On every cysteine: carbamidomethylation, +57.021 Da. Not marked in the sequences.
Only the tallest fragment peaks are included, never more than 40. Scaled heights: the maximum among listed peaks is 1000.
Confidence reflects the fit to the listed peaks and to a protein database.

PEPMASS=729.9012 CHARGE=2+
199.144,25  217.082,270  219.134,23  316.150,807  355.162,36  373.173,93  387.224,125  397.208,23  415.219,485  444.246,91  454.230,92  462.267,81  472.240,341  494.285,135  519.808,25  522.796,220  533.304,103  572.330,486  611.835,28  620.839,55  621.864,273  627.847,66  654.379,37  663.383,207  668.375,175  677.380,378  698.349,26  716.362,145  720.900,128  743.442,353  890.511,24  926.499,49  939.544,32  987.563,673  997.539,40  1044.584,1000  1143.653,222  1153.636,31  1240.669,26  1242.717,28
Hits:
1. SEVVGPFPLARSLS (99%)
Bond coverage: 11 of 13
Measured neutral mass: 1457.788 Da
Fragment ions:
199.144,25 [int. VV]  217.082,270 [b_2]  219.134,23 [y_2]  316.150,807 [b_3]  355.162,36 [?]  373.173,93 [?]  387.224,125 [a_4]  397.208,23 [b_4-H2O]  415.219,485 [b_4]  444.246,91 [a_5]  454.230,92 [b_5-H2O]  462.267,81 [y_4]  472.240,341 [b_5]  494.285,135 [y_9++]  519.808,25 [?]  522.796,220 [y_10++]  533.304,103 [y_5]  572.330,486 [y_11++]  611.835,28 [b_12-H2O++]  620.839,55 [b_12++]  621.864,273 [y_12++]  627.847,66 [?]  654.379,37 [?]  663.383,207 [?]  668.375,175 [b_13-H2O++]  677.380,378 [b_13++]  698.349,26 [b_7-H2O]  716.362,145 [b_7]  720.900,128 [precursor-H2O++]  743.442,353 [y_7]  890.511,24 [y_8]  926.499,49 [b_9]  939.544,32 [?]  987.563,673 [y_9]  997.539,40 [b_10]  1044.584,1000 [y_10]  1143.653,222 [y_11]  1153.636,31 [b_11]  1240.669,26 [b_12]  1242.717,28 [y_12]

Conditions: Recorded for this sample: run type: standard. Spectra were acquired by HCD fragmentation. Material: synthetic peptides.